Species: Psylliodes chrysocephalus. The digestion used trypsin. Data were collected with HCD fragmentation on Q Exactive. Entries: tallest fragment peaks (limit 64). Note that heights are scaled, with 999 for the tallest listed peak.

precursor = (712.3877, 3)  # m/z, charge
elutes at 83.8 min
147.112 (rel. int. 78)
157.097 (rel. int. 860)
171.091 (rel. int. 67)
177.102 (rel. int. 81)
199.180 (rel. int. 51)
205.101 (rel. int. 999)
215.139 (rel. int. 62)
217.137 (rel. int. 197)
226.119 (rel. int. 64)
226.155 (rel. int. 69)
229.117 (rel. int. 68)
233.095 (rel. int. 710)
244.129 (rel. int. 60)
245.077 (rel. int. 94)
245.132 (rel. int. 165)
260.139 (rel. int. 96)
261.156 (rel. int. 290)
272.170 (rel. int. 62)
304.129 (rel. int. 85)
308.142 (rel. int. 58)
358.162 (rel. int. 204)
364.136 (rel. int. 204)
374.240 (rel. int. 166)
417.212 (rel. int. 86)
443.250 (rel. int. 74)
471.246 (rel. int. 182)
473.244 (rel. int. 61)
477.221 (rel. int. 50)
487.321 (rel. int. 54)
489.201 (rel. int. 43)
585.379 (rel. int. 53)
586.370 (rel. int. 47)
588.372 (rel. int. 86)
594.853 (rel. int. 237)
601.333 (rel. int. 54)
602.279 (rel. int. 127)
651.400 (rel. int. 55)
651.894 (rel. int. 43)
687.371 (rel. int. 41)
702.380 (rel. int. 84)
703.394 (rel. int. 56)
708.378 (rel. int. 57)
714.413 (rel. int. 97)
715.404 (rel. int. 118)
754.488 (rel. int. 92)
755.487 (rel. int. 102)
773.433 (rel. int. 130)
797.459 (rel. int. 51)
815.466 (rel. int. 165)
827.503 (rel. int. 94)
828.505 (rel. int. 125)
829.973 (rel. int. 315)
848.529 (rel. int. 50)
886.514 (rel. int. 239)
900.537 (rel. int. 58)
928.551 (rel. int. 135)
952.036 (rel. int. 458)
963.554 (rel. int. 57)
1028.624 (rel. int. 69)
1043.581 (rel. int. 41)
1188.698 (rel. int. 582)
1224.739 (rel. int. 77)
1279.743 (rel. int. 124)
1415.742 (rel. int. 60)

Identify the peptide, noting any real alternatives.
TMMLLDEIPKDFLTIINK [99%]

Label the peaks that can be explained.
147.112: y1
261.156: y2
374.240: y3
487.321: y4
588.372: y5
848.529: y7
963.554: y8
1188.698: y10
594.853: y10++
651.400: y11++
773.433: y13++
829.973: y14++
886.514: y15++
952.036: y16++
233.095: b2
364.136: b3
477.221: b4
244.129: y2-NH3
205.101: a2
215.139: internal LT
217.137: internal ML-CO
226.155: internal PK
229.117: internal LD
245.077: internal DE
245.132: internal ML
358.162: internal LDE
471.246: internal LLDE
473.244: internal MLLD
601.333: internal PKDFL
702.380: internal PKDFLT

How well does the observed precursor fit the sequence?
We calculate m/z 712.3879, so the error is -0.2 ppm.